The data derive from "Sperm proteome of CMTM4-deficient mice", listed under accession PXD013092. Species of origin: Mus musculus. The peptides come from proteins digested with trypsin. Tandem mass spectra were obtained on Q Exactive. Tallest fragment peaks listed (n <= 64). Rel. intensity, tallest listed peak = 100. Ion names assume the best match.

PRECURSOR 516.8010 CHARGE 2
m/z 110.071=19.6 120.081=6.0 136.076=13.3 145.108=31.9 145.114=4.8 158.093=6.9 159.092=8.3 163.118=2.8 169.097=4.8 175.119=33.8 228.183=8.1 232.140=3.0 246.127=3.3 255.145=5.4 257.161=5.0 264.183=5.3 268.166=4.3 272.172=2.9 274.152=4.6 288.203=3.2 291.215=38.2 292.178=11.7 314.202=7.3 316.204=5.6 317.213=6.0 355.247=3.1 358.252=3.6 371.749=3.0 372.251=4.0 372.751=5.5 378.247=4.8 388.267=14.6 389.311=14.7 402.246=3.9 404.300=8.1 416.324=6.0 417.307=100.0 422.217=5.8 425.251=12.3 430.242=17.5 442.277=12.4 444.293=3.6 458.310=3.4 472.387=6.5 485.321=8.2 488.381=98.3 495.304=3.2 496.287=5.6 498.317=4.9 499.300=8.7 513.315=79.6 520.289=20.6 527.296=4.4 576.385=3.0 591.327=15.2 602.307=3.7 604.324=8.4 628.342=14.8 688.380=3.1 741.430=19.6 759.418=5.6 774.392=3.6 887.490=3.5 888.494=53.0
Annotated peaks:
y1 175.119
y4 442.277
b3 444.293
b4 591.327
b5 688.380
y1-17 158.093
y4-17 425.251
cleaved tag 145.108
Rank 1: (itraq4)-TVVM(ox)PVAR 85%
PTMs: an iTRAQ 4-plex tag on the N-terminus and oxidation on M4
Chemical formula: C42[13C]3H81N12[15N]O12S
Monoisotopic mass: 1031.5919 Da
Error: -4.3 ppm
Intensity explained: 14%
Bonds covered: 4 of 7
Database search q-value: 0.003
Source protein: Histone deacetylase (Hdac9, A0A1B0GSQ5)
Position in protein: 894-901
Species: Mus musculus